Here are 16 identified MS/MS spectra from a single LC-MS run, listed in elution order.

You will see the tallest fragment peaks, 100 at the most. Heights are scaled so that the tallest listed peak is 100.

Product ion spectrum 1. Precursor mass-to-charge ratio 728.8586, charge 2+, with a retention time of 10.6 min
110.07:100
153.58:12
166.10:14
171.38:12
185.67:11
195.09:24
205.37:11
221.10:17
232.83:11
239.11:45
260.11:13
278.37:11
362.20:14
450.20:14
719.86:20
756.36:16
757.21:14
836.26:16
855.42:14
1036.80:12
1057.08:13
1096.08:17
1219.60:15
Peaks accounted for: 362.20 y4 | 756.36 y8 | 855.42 y9 | 239.11 b2 | 221.10 b2-H2O | 719.86 p-H2O++ | 195.09 int(GH) | 110.07 H immonium
ID: HTTYVVAGHEAGSK 90%
PTMs: none
Chemical formula: C63H97N19O21
Precursor error: -5.5 ppm
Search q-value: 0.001
Neutral mass: 1455.703 Da

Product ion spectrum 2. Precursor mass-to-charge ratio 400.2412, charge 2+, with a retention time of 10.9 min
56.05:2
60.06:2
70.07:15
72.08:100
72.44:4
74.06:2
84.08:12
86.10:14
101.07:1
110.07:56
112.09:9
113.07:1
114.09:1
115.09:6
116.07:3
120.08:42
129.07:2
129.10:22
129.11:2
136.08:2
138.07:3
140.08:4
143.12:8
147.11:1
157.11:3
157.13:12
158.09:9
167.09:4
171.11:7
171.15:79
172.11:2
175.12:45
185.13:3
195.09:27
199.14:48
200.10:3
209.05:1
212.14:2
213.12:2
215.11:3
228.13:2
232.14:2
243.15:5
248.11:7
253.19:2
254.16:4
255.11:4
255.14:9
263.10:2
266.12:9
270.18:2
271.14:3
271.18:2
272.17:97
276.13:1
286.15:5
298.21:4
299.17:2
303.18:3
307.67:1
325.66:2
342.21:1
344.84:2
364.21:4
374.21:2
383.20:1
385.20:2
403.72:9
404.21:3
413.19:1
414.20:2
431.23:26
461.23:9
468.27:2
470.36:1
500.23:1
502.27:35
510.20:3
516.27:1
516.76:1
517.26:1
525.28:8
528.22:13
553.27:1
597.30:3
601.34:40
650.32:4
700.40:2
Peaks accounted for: 175.12 y1 | 232.14 y2 | 303.18 y3 | 374.21 y4 | 431.23 y5 | 502.27 y6 | 601.34 y7 | 700.40 y8 | 199.14 b2 | 298.21 b3 | 157.11 y1-H2O | 158.09 y1-NH3 | 215.11 y2-NH3 | 286.15 y3-NH3 | 414.20 y5-NH3 | 171.15 a2 | 101.07 int(AG-CO) | 129.07 int(AG) | 143.12 int(VA-CO) | 171.11 int(VA) | 200.10 int(AGA) | 228.13 int(VAG) | 270.18 int(VVA) | 271.14 int(AGAA) | 299.17 int(VAGA) | 72.08 V immonium | 112.09 R-NH3 immonium | 129.11 R immonium
ID: VVVAGAAGR 99%
PTMs: none
Chemical formula: C34H62N12O10
Precursor error: -4.2 ppm
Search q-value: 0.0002
Neutral mass: 798.468 Da

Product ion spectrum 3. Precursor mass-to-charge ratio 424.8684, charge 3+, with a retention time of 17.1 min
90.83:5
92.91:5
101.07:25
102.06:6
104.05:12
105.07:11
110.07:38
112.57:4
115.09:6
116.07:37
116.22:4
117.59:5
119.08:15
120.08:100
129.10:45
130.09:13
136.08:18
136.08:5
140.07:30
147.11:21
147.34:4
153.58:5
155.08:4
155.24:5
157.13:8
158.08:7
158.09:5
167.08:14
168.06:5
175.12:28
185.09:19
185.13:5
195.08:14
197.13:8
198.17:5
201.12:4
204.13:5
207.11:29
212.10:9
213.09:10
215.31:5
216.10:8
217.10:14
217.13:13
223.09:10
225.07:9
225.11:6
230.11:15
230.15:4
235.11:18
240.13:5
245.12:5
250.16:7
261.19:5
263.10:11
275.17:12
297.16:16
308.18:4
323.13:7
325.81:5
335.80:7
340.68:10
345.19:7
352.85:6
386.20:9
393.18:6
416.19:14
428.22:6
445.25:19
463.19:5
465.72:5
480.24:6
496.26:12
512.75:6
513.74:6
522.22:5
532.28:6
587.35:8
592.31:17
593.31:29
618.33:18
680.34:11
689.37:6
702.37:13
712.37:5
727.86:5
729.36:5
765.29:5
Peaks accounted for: 116.07 y1 | 496.26 y4 | 593.31 y5 | 297.16 y5++ | 680.34 y6 | 340.68 y6++ | 512.75 y9-H2O++ | 213.09 b2-H2O | 102.06 a1 | 101.07 Q immonium | 110.07 H immonium | 120.08 F immonium
ID: ETQSFSPSRHP 90%
PTMs: none
Chemical formula: C54H81N17O19
Precursor error: -4.8 ppm
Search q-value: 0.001
Neutral mass: 1271.583 Da

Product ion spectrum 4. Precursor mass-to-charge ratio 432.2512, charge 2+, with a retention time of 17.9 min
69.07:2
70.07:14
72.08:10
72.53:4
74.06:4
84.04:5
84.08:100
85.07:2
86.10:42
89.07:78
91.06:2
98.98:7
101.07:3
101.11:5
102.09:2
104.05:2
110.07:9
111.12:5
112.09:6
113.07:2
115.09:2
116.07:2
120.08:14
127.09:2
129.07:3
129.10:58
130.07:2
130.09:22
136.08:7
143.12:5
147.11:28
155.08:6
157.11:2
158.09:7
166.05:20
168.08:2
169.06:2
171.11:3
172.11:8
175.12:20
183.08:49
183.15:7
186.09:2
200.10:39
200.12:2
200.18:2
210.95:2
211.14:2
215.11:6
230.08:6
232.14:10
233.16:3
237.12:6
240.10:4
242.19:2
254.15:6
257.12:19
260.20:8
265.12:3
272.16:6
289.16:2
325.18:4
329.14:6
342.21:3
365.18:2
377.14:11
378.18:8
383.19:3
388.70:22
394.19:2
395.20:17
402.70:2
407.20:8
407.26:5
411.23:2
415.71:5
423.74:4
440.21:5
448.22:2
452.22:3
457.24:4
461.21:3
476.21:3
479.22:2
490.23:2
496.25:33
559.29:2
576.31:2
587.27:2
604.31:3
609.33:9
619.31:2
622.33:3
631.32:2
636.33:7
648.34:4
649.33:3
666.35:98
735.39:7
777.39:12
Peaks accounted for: 147.11 y1 | 260.20 y2 | 407.26 y3 | 636.33 y5 | 735.39 y6 | 342.21 b3 | 457.24 b4 | 604.31 b5 | 129.10 y1-H2O | 130.09 y1-NH3 | 242.19 y2-H2O | 619.31 y5-NH3 | 211.14 b2-NH3 | 325.18 b3-NH3 | 440.21 b4-NH3 | 587.27 b5-NH3 | 101.11 a1 | 200.18 a2 | 576.31 a5 | 423.74 p-NH3++ | 72.08 V immonium | 84.08 K-NH3 immonium | 86.10 L/I immonium | 120.08 F immonium
ID: KVNDFLK 99%
PTMs: none
Chemical formula: C40H66N10O11
Precursor error: -3.9 ppm
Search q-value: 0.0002
Neutral mass: 862.488 Da
Likely interfering peptide: AQGLTYGR (2+), giving 175.12 y1 | 200.10 b2 | 232.14 y2 | 257.12 b3 | 395.20 y3 | 496.25 y4 | 609.33 y5 | 666.35 y6

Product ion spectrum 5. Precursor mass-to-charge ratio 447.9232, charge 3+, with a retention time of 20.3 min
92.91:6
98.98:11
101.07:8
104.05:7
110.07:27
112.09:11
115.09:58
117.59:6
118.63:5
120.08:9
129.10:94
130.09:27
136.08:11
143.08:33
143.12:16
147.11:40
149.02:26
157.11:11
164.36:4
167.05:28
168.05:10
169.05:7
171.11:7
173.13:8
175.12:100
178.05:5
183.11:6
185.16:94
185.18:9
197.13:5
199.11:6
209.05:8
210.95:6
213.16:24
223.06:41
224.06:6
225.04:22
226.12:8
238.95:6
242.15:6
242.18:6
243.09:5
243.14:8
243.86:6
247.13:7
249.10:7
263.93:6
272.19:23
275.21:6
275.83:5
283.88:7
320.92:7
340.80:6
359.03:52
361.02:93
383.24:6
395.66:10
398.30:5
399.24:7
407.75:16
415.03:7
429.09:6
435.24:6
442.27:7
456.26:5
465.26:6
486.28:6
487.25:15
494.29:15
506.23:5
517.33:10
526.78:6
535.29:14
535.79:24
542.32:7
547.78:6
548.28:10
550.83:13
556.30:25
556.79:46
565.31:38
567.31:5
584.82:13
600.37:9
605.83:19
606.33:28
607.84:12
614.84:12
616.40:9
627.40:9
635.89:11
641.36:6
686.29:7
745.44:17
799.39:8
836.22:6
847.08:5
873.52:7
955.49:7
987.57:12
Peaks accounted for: 175.12 y1 | 272.19 y4++ | 407.75 y6++ | 465.26 y7++ | 565.31 y9++ | 614.84 y10++ | 213.16 b2 | 799.39 b7 | 157.11 y1-H2O | 641.36 y5-NH3 | 399.24 y6-NH3++ | 456.26 y7-H2O++ | 556.30 y9-H2O++ | 556.79 y9-NH3++ | 605.83 y10-H2O++ | 606.33 y10-NH3++ | 185.16 a2 | 112.09 R-NH3 immonium
ID: IVAEDRDVIRR 99%
PTMs: none
Chemical formula: C56H100N20O18
Precursor error: -3.5 ppm
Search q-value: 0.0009
Neutral mass: 1340.748 Da

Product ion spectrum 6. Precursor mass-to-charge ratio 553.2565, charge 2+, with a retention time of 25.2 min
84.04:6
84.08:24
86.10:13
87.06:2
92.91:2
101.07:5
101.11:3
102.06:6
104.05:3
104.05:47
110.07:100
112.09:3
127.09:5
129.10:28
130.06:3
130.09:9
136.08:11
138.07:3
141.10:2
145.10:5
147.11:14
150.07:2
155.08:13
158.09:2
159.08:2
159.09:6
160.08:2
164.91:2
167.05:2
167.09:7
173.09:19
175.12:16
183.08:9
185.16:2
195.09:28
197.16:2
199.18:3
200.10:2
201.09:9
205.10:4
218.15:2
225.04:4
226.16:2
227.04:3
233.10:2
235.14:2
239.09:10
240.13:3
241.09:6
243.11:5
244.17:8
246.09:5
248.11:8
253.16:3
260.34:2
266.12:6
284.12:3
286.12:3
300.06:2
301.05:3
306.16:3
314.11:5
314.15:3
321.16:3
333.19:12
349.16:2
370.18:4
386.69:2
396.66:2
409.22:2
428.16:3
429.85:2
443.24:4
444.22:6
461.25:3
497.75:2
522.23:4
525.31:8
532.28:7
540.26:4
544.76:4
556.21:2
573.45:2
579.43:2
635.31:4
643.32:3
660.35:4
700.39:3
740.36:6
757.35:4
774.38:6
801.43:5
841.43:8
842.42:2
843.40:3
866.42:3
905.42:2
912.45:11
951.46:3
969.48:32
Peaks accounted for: 147.11 y1 | 333.19 y2 | 461.25 y3 | 532.28 y4 | 660.35 y5 | 774.38 y6 | 905.42 y7 | 201.09 b2 | 129.10 y1-H2O | 130.09 y1-NH3 | 443.24 y3-H2O | 444.22 y3-NH3 | 643.32 y5-NH3 | 757.35 y6-NH3 | 183.08 b2-H2O | 314.11 b3-H2O | 428.16 b4-H2O | 556.21 b5-H2O | 102.06 a1 | 173.09 a2 | 314.15 int(NQA) | 84.04 E-H2O immonium | 84.08 K-NH3 immonium | 87.06 N immonium | 101.07 Q immonium | 101.11 K immonium | 104.05 M immonium | 159.09 W immonium
ID: EAMNQAQWK 99%
PTMs: none
Chemical formula: C47H72N14O15S
Precursor error: -3.4 ppm
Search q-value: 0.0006
Neutral mass: 1104.498 Da
Likely interfering peptide: HGATSIMAYR (2+), giving 175.12 y1 | 195.09 b2 | 266.12 b3 | 409.22 y3 | 540.26 y4 | 912.45 y8 | 969.48 y9

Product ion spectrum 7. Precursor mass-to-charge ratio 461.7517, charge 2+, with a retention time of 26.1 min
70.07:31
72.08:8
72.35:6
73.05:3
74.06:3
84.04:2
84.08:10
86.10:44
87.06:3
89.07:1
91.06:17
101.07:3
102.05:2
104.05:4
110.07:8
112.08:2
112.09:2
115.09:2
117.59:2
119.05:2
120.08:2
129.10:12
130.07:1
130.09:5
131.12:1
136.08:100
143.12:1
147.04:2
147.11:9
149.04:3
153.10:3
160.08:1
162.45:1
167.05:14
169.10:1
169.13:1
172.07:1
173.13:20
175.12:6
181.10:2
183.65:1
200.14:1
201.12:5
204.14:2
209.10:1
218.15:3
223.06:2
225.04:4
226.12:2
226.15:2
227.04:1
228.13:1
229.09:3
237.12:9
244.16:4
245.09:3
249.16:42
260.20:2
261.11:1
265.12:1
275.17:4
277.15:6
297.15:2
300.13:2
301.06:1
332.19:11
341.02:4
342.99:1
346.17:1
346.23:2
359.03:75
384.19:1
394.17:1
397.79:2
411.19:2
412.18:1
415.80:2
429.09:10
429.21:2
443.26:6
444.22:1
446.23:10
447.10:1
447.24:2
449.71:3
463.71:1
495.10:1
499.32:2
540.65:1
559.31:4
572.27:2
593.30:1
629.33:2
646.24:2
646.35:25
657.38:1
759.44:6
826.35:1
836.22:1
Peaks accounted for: 147.11 y1 | 218.15 y2 | 275.17 y3 | 332.19 y4 | 446.23 y5 | 559.31 y6 | 646.35 y7 | 759.44 y8 | 277.15 b2 | 129.10 y1-H2O | 130.09 y1-NH3 | 200.14 y2-H2O | 201.12 y2-NH3 | 429.21 y5-NH3 | 629.33 y7-NH3 | 346.17 b3-H2O | 249.16 a2 | 172.07 int(NG) | 228.13 int(LN) | 229.09 int(NGG) | 300.13 int(NGGA) | 84.08 K-NH3 immonium | 86.10 L/I immonium | 87.06 N immonium | 136.08 Y immonium
ID: YLSLNGGAK 99%
PTMs: none
Chemical formula: C41H67N11O13
Precursor error: -3.4 ppm
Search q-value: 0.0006
Neutral mass: 921.489 Da

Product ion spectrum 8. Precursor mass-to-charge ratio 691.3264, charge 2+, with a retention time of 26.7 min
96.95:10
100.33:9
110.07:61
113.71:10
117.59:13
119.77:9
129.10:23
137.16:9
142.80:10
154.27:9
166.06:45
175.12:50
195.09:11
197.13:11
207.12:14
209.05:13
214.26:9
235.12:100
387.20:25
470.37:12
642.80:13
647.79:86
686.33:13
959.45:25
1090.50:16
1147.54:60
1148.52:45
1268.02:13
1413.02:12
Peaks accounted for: 175.12 y1 | 387.20 y3 | 1147.54 y11 | 642.80 y12++ | 235.12 b2 | 207.12 a2 | 195.09 int(HG) | 110.07 H immonium
ID: PHGMTATGLEPDR 90%
PTMs: none
Chemical formula: C57H92N18O20S
Precursor error: -5.3 ppm
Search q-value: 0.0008
Neutral mass: 1380.638 Da

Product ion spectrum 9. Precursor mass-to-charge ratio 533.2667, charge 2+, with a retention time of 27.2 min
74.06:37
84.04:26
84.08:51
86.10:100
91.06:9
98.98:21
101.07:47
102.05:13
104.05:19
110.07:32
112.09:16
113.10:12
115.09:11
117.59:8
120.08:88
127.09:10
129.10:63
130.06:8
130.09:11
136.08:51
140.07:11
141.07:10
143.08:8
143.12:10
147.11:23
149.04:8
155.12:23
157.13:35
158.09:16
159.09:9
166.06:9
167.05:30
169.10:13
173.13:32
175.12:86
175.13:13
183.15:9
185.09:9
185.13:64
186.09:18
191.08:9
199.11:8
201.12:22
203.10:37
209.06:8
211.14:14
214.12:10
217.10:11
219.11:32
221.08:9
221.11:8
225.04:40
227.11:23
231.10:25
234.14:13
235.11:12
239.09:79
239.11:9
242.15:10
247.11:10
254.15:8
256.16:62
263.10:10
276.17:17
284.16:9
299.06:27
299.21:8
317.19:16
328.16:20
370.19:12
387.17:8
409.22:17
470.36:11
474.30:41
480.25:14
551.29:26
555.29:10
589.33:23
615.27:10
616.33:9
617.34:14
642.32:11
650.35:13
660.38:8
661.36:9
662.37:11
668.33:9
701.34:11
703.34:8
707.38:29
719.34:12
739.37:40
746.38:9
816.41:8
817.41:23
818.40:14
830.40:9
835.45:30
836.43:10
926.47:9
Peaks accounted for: 175.12 y1 | 409.22 y3 | 480.25 y4 | 551.29 y5 | 707.38 y7 | 231.10 b2 | 158.09 y1-NH3 | 818.40 y8-NH3 | 74.06 a1 | 203.10 a2 | 84.04 E-H2O immonium | 101.07 Q immonium | 102.05 E immonium | 112.09 R-NH3 immonium | 120.08 F immonium
ID: TEQGVAAFSR 99%
PTMs: none
Chemical formula: C45H72N14O16
Precursor error: -5.8 ppm
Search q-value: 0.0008
Neutral mass: 1064.519 Da
Likely interfering peptide: LAAAPSGGITHA (2+), giving 185.13 b2 | 227.11 y2 | 256.16 b3 | 328.16 y3 | 555.29 y6 | 642.32 y7 | 739.37 y8

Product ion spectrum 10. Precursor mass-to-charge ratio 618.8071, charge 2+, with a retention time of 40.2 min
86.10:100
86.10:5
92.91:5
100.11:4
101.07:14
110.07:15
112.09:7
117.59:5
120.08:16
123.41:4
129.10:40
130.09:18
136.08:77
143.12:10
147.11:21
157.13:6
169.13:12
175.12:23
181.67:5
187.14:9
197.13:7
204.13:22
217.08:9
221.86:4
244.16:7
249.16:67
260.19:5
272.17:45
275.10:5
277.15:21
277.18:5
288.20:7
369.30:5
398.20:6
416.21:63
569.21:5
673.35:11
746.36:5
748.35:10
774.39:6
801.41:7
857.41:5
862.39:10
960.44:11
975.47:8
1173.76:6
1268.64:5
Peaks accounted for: 147.11 y1 | 204.13 y2 | 416.21 y4 | 673.35 y7 | 774.39 y8 | 960.44 y10 | 277.15 b2 | 129.10 y1-H2O | 130.09 y1-NH3 | 398.20 y4-H2O | 249.16 a2 | 217.08 int(DT) | 86.10 L/I immonium | 136.08 Y immonium
ID: LYADTGSLPDGK 99%
PTMs: none
Chemical formula: C54H85N13O20
Precursor error: -3.0 ppm
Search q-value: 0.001
Neutral mass: 1235.600 Da

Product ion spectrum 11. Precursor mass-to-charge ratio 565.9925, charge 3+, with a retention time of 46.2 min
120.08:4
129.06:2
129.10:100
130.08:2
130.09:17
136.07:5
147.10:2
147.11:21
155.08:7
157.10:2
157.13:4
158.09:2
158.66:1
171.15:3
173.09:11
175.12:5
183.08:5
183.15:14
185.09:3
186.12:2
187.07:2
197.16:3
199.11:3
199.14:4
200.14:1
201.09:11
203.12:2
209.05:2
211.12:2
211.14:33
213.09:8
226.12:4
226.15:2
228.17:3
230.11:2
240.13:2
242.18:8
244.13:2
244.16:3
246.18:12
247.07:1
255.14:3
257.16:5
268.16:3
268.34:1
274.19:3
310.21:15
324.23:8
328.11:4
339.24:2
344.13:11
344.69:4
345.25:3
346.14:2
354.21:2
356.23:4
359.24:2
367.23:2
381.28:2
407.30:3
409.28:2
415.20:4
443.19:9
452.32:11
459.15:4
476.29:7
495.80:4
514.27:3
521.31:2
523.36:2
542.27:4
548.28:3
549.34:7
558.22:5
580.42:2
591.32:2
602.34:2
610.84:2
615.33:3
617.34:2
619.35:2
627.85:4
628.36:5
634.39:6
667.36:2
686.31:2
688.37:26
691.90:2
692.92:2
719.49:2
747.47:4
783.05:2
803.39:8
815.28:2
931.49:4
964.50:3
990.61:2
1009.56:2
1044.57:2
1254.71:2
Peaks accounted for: 147.11 y1 | 246.18 y2 | 345.25 y3 | 476.29 y4 | 591.32 y5 | 688.37 y6 | 344.69 y6++ | 803.39 y7 | 931.49 y8 | 1044.57 y9 | 1254.71 y11 | 627.85 y11++ | 691.90 y12++ | 201.09 b2 | 610.84 b11++ | 129.10 y1-H2O | 130.09 y1-NH3 | 228.17 y2-H2O | 619.35 y11-NH3++ | 183.08 b2-H2O | 521.31 b5-H2O | 634.39 b6-H2O | 747.47 b7-H2O | 990.61 b9-H2O | 495.80 b9-H2O++ | 602.34 b11-NH3++ | 667.36 b12-H2O++ | 173.09 a2 | 324.23 int(PLL) | 328.11 int(DPD) | 339.24 int(IKP) | 344.13 int(PDM) | 346.14 int(DMV) | 443.19 int(PDMV) | 452.32 int(IKPL) | 459.15 int(DPDM) | 628.36 y11++ M+1
ID: EAIKPLLKDPDMVVK 99%
PTMs: none
Chemical formula: C77H134N18O22S
Precursor error: -5.0 ppm
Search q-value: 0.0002
Neutral mass: 1694.956 Da

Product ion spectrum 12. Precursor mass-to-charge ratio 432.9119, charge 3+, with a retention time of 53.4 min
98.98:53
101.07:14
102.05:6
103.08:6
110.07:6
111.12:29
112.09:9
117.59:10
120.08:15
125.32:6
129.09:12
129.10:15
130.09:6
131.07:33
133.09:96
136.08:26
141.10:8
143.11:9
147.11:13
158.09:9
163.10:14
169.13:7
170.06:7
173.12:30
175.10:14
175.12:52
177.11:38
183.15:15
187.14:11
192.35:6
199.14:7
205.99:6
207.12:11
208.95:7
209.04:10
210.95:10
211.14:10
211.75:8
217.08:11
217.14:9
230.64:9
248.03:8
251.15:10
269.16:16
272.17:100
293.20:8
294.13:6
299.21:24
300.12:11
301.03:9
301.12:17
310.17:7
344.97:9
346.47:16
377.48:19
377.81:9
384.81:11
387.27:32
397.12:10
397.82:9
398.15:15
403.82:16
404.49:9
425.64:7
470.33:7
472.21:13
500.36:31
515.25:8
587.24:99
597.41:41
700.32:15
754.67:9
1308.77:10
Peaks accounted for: 175.12 y1 | 387.27 y3 | 500.36 y4 | 597.41 y5 | 299.21 y5++ | 472.21 b4 | 587.24 b5 | 700.32 b6 | 158.09 y1-NH3 | 102.05 E immonium | 112.09 R-NH3 immonium
ID: DRAEDIPLLVR 99%
PTMs: none
Chemical formula: C56H97N17O18
Precursor error: -4.5 ppm
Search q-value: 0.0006
Neutral mass: 1295.714 Da

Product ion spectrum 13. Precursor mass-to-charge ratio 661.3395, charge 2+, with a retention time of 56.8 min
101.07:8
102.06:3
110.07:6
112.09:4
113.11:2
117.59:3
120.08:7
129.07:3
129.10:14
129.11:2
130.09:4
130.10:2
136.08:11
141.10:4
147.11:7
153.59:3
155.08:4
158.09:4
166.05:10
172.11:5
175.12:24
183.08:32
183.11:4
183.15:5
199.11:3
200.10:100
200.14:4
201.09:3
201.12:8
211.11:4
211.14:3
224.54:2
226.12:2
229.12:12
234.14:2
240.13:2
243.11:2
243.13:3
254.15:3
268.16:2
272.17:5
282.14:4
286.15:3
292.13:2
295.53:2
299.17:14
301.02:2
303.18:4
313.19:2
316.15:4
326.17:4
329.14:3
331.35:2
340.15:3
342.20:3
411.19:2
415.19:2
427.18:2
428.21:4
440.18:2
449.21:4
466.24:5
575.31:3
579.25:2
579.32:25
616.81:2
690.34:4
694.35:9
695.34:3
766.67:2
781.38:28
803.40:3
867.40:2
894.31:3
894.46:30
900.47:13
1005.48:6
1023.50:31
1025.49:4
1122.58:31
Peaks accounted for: 175.12 y1 | 303.18 y2 | 466.24 y3 | 579.32 y4 | 694.35 y5 | 781.38 y6 | 894.46 y7 | 1023.50 y8 | 1122.58 y9 | 200.10 b2 | 299.17 b3 | 428.21 b4 | 158.09 y1-NH3 | 286.15 y2-NH3 | 449.21 y3-NH3 | 616.81 y10-H2O++ | 183.08 b2-NH3 | 282.14 b3-NH3 | 411.19 b4-NH3 | 172.11 a2 | 183.11 int(LS-H2O) | 201.12 int(LS) | 211.11 int(VE-H2O) | 229.12 int(VE) | 243.13 int(EL) | 292.13 int(YQ) | 316.15 int(LSD) | 342.20 int(VEL) | 101.07 Q immonium | 102.06 E immonium | 112.09 R-NH3 immonium | 136.08 Y immonium
ID: AQVELSDLYQR 99%
PTMs: none
Chemical formula: C57H92N16O20
Precursor error: -2.2 ppm
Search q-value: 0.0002
Neutral mass: 1320.664 Da

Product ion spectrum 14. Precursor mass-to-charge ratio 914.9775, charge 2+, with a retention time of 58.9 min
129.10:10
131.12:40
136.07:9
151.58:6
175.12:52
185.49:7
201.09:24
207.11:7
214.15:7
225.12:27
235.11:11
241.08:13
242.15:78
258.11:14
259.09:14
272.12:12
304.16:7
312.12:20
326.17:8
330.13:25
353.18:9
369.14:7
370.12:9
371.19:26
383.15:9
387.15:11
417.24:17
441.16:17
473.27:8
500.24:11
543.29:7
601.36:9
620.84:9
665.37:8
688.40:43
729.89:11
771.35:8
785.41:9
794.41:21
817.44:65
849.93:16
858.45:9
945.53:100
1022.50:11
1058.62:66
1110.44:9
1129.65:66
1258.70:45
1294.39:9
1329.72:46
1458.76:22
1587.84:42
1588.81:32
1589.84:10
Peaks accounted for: 175.12 y1 | 304.16 y2 | 417.24 y3 | 601.36 y5 | 688.40 y6 | 817.44 y7 | 945.53 y8 | 473.27 y8++ | 1058.62 y9 | 1129.65 y10 | 1258.70 y11 | 1329.72 y12 | 665.37 y12++ | 1458.76 y13 | 729.89 y13++ | 1587.84 y14 | 794.41 y14++ | 858.45 y15++ | 242.15 b2 | 371.19 b3 | 500.24 b4 | 771.35 b7 | 620.84 y11-H2O++ | 785.41 y14-H2O++ | 849.93 y15-NH3++ | 225.12 b2-NH3 | 353.18 b3-H2O | 214.15 a2 | 201.09 int(EA) | 241.08 int(EE-H2O) | 258.11 int(QE) | 259.09 int(EE) | 272.12 int(AEA) | 312.12 int(EEA-H2O) | 330.13 int(EEA) | 369.14 int(QEE-H2O) | 387.15 int(QEE)
ID: LQEEAEAIKESALLER 90%
PTMs: none
Chemical formula: C78H133N21O29
Precursor error: -9.5 ppm
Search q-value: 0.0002
Neutral mass: 1827.940 Da

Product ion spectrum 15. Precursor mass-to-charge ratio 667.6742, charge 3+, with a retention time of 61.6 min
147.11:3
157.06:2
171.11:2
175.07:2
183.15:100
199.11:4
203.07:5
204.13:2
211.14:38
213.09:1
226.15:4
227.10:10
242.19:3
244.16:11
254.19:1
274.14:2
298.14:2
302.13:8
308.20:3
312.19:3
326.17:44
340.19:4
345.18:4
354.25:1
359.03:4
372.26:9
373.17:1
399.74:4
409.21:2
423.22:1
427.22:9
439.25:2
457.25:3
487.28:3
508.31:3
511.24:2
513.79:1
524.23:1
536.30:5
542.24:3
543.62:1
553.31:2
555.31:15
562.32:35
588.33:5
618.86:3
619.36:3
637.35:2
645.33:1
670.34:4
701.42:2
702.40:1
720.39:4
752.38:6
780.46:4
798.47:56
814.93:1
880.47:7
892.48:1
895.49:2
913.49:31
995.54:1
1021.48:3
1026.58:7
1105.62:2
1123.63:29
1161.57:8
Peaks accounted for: 147.11 y1 | 508.31 y4 | 720.39 y6 | 892.48 y8 | 1161.57 y11 | 645.33 y12++ | 814.93 y15++ | 203.07 b2 | 302.13 b3 | 373.17 b4 | 242.19 y2-H2O | 175.07 a2 | 274.14 a3 | 345.18 a4
ID: SDVAPEIKPGDTAPDFTLK 90%
PTMs: none
Chemical formula: C89H141N21O31
Precursor error: -4.7 ppm
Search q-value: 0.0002
Neutral mass: 2000.001 Da

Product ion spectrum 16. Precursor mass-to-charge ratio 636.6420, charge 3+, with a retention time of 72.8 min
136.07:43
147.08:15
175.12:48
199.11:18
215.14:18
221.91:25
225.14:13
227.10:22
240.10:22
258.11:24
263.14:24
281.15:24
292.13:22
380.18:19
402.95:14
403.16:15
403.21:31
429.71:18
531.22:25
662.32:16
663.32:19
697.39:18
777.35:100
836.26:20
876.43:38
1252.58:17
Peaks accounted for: 175.12 y1 | 403.21 y3 | 777.35 y7 | 876.43 y8 | 258.11 b2 | 662.32 b5 | 380.18 y7-H2O++ | 429.71 y8-H2O++ | 240.10 b2-H2O | 403.16 b3-H2O | 531.22 b4-H2O | 199.11 int(EP-CO) | 227.10 int(EP) | 292.13 int(QY) | 136.07 Y immonium
ID: EQYQLEQLVGTSEPMR 90%
PTMs: none
Chemical formula: C81H130N22O29S
Precursor error: -2.8 ppm
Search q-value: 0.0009
Neutral mass: 1906.904 Da

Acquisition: The sample is from Nitrospira moscoviensis. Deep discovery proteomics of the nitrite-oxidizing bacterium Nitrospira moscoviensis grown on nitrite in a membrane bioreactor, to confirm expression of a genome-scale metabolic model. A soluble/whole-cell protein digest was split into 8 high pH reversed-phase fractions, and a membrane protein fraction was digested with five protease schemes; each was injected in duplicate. The sample: run type: fraction series; strain: M-1; genome: NZ_CP011801.1; material: cells; medium: NOB mineral salts medium with nitrite; setting: membrane bioreactor, steady state; extract: soluble protein fraction, high pH reversed-phase fractionated; fraction: high pH fraction 3. enzyme=trypsin. Spectra from Q Exactive.